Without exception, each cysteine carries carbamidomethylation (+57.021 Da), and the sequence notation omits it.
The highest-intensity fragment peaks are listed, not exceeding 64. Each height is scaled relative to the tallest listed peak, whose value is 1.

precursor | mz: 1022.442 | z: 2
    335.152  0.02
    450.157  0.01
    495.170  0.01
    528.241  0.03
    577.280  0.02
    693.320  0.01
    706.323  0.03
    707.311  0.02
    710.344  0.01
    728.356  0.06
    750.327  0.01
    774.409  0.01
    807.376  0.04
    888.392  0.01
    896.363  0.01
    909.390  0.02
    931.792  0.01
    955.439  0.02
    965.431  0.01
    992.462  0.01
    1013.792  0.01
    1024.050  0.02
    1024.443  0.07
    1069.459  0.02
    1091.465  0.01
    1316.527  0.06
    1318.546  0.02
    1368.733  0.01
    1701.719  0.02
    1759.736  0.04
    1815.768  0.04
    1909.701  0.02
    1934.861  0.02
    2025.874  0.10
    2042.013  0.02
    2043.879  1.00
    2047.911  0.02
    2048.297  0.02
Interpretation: DLGGNAK(+72.02)CSDFTEEICR (fairly confident)
Modifications: lactylation on K7 | Calculated monoisotopic mass: 2042.8674 Da | Bond coverage: 10 of 16 | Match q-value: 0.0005 | Source protein: Isocitrate dehydrogenase [NAD] subunit alpha, mitochondrial (Idh3a, Q9D6R2) | Position in protein: 344-360 | Measured neutral mass: 2042.869 Da | Order not shown by the fragments: D1-L2, N5-A6, D10-F11, E14-I15, C16-R17
Peaks accounted for: 2043.879 is parent | 728.356 is b7 | 1316.527 is y10 | 807.376 is y6 | 1815.768 is y15 | 528.241 is b6 | 706.323 is y5 | 577.280 is y4 | 335.152 is y2 | 1701.719 is y13 | 1069.459 is y8 | 710.344 is b7-H2O | 888.392 is b8

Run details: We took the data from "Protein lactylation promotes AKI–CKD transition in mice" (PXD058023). The sample was obtained from Mus musculus. Cleaved with trypsin. Measured on timsTOF Pro. Peaks come from MaxQuant's processed lists, in which most multiply charged fragments are given as 1+.